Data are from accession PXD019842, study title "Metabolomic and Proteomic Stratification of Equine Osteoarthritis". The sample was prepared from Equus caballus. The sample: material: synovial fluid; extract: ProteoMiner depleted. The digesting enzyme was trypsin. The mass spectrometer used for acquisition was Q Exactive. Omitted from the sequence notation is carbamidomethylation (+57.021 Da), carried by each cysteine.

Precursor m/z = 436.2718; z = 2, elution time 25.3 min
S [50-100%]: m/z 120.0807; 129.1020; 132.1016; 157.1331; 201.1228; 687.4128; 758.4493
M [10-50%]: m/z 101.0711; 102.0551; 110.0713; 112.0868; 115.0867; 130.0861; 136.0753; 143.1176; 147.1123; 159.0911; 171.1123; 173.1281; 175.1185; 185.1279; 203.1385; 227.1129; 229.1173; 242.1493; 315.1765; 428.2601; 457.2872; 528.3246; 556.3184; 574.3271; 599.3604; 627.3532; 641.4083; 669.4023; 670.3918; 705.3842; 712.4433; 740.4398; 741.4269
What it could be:
1. LASRLQAL - 98%
Calculated mass: 870.5287 Da; Share of listed intensity explained: 50%; Bond coverage: 5 of 7; Organism: Equus caballus
Ions assigned:
m/z 101.0711: imm Q
m/z 112.0868: imm R-NH3
m/z 132.1016: y(1)
m/z 157.1331: a(2)
m/z 185.1279: b(2)
m/z 203.1385: y(2)
m/z 242.1493: int(LQ)
m/z 315.1765: int(ASR)
m/z 428.2601: b(4)
m/z 641.4083: a(6)
m/z 669.4023: b(6)
m/z 670.3918: y(6)-NH3
m/z 687.4128: y(6)
m/z 712.4433: a(7)
m/z 740.4398: b(7)
m/z 741.4269: y(7)-NH3
m/z 758.4493: y(7)